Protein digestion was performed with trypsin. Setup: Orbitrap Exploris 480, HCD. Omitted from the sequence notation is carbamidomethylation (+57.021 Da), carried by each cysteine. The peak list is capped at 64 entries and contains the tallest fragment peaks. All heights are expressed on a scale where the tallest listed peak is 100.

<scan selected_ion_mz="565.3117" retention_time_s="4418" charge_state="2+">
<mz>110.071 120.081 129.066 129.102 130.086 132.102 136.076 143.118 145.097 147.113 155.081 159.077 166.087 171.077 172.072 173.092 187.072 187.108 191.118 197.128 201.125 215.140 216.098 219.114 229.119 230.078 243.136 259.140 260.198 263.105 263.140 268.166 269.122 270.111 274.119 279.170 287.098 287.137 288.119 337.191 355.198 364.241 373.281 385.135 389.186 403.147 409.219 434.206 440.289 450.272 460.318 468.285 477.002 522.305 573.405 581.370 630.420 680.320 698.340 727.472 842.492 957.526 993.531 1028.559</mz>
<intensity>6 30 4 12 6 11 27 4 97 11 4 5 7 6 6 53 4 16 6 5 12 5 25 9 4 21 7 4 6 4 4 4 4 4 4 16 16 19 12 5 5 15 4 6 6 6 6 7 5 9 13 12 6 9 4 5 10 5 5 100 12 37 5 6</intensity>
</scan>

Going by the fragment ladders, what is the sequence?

Neutral precursor mass: 1128.609 Da, from m/z 565.3117 at charge 2+.

y series, read from the C-terminus, beginning at water plus a proton (19.018):
y1 147.113: +128.095 = K
y2 260.198: +113.085 = L/I
y3 373.281: +113.083 = L/I
y4 460.318: +87.037 = S
y6 630.420: +170.102 = tentatively A + V, or G + L/I, order unknown
y7 727.472: +97.052 = P
y8 842.492: +115.020 = D
y9 957.526: +115.034 = D
y10 1028.559: +71.033 = A
Interval from the last y ion to the full peptide (MH+): 101.06 = T

b ladder, starting at 1.007 for a proton, read from the N-terminus:
b2 173.092: +172.085 = tentatively A + T, order unknown
b3 288.119: +115.027 = D
b4 403.147: +115.028 = D

Sequence with mass gaps: TADDP[170.102]SLLK. L stands for leucine or isoleucine, which have the same mass.

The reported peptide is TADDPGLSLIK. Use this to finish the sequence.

- GL: calculated 170.106, observed 170.102
The whole peptide comes to 1128.603 Da, against 1128.609 measured.

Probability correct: 0.99
Explained peaks: 129.102 -> y1-H2O, 130.086 -> y1-NH3, 145.097 -> a2, 147.113 -> y1, 155.081 -> b2-H2O, 159.077 -> int. AD-CO, 173.092 -> b2, 187.072 -> int. AD, 201.125 -> int. LS, 260.198 -> y2, 268.166 -> int. PGL, 270.111 -> b3-H2O, 288.119 -> b3, 355.198 -> int. PGLS, 364.241 -> y7 2+, 373.281 -> y3, 385.135 -> b4-H2O, 403.147 -> b4, 460.318 -> y4, 468.285 -> int. PGLSL, 581.370 -> int. PGLSLI, 630.420 -> y6, 727.472 -> y7, 842.492 -> y8, 957.526 -> y9, 1028.559 -> y10